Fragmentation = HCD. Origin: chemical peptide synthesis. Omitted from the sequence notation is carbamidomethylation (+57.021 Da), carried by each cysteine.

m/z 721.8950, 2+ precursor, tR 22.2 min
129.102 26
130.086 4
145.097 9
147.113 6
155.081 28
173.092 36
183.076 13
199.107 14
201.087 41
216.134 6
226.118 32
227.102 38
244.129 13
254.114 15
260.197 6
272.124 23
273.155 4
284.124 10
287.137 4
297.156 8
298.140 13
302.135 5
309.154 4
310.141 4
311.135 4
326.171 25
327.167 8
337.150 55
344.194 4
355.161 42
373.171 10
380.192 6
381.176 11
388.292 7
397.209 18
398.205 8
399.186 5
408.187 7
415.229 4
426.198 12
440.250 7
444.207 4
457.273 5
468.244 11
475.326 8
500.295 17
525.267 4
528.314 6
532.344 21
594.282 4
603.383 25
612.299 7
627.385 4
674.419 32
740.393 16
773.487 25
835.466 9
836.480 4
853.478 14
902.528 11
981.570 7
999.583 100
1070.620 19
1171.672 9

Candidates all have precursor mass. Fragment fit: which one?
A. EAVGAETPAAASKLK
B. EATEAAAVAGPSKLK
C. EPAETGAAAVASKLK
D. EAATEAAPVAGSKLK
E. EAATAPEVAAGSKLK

Result: E, EAATAPEVAAGSKLK.

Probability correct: 99%
Peak annotations: 147.11 [y1], 260.20 [y2], 388.29 [y3], 475.33 [y4], 532.34 [y5], 603.38 [y6], 674.42 [y7], 773.49 [y8], 902.53 [y9], 999.58 [y10], 500.30 [y10++], 1070.62 [y11], 1171.67 [y12], 201.09 [b2], 272.12 [b3], 373.17 [b4], 444.21 [b5], 129.10 [y1-H2O], 130.09 [y1-NH3], 981.57 [y10-H2O], 183.08 [b2-H2O], 254.11 [b3-H2O], 355.16 [b4-H2O], 426.20 [b5-H2O], 173.09 [a2], 244.13 [a3], 199.11 [PE-CO internal], 216.13 [SK internal], 227.10 [PE internal], 273.16 [GSK internal], 287.14 [AAGS internal], 298.14 [APE internal], 326.17 [PEV internal], 344.19 [AGSK internal], 397.21 [APEV internal], 399.19 [TAPE internal], 468.24 [PEVAA internal], 525.27 [PEVAAG internal]